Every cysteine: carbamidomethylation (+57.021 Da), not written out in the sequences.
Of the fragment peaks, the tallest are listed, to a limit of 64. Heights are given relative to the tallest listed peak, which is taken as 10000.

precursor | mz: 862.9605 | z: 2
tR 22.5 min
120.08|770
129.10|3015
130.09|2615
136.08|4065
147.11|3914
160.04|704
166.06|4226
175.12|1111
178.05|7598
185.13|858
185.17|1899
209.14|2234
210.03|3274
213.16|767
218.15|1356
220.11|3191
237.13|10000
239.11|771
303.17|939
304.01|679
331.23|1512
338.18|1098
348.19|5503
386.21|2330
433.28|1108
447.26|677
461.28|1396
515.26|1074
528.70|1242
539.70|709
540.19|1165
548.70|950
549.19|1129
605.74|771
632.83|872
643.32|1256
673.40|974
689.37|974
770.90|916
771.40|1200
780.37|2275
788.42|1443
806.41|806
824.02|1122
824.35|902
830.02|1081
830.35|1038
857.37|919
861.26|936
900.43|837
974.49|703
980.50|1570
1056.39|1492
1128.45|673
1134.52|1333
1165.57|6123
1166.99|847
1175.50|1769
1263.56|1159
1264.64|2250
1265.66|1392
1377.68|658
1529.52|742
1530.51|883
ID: LAYLVGQSIHQEPNR, very strong
Mods: none; Chemical formula: C76H121N23O23; Calculated mass: 1723.9006 Da; Mass error: +3.4 ppm; Explained intensity: 32%; Bond coverage: 10 of 14; From protein: Piwi-like protein 3 (PIWIL3, Q7Z3Z3); Residues: 859-873; Precursor neutral mass: 1723.906 Da
Labelled peaks: 136.08 is immonium Y, 175.12 is y(1), 185.13 is b(2), 338.18 is internal-SIH, 348.19 is b(3), 386.21 is y(3), 433.28 is a(4), 447.26 is internal-AYLV, 461.28 is b(4), 515.26 is y(4), 632.83 is y(11)^2, 643.32 is y(5), 689.37 is y(12)^2, 770.90 is y(13)^2, 771.40 is y(13)^2 isotope, 780.37 is y(6), 806.41 is y(14)^2, 1165.57 is y(10), 1264.64 is y(11)

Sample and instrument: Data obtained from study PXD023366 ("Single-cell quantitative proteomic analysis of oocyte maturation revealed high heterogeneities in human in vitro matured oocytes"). The sample analysed here came from Homo sapiens. Conditions of this sample: material: oocyte (single cell); time: germinal vesicle stage; treatment: none (immature). Enzyme: trypsin. Setup: Q Exactive HF, HCD.